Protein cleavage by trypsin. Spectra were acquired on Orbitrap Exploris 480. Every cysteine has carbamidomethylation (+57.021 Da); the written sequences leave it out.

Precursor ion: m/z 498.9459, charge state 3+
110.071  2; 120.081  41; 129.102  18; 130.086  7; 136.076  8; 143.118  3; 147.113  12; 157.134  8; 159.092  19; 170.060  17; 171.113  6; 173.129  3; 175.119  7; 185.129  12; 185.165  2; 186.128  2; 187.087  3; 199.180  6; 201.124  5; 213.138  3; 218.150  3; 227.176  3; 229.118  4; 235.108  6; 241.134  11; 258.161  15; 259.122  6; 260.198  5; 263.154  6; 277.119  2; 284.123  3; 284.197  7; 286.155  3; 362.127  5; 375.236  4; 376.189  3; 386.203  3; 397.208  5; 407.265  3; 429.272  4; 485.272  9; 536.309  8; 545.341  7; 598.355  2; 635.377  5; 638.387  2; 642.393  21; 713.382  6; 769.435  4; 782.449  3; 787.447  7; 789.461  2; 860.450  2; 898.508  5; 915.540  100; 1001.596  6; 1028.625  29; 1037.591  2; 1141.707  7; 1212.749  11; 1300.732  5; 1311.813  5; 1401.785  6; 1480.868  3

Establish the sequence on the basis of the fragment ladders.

The precursor has m/z 498.9459 and charge 3+, which gives a neutral mass of 1493.816 Da.

y series from the C-terminal end, starting value H2O + H+ (19.018):
y1 147.113: +128.095 = K
y2 260.198: +113.085 = L/I
y3 407.265: +147.067 = F
y4 536.309: +129.044 = E
y5 635.377: +99.068 = V
y6 782.449: +147.072 = F
Intact peptide (MH+) less the final y ion: 712.37 = an unread stretch

b ladder from the N-terminus, baseline proton = 1.007:
b? 386.203: +385.196 = an unread stretch
b? 485.272: +99.069 = V
b? 598.355: +113.083 = L/I
b? 713.382: +115.027 = D
b? 860.450: +147.068 = F

Sequence with mass gaps: [385.196 Da]VLDFVEFLK. Mass does not tell L from I, so L stands for either.

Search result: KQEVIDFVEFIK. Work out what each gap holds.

KQE accounts for the 385.196 gap (calc. 385.196).
Peptide mass: 1493.813 Da (calculated).

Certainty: almost certain, 99%
Annotated peaks: 120.081 b2-H2O^2+, 129.102 y1-H2O, 130.086 y1-NH3, 147.113 y1, 260.198 y2, 386.203 b3, 407.265 y3, 485.272 b4, 536.309 y4, 598.355 b5, 635.377 y5, 713.382 b6, 782.449 y6, 860.450 b7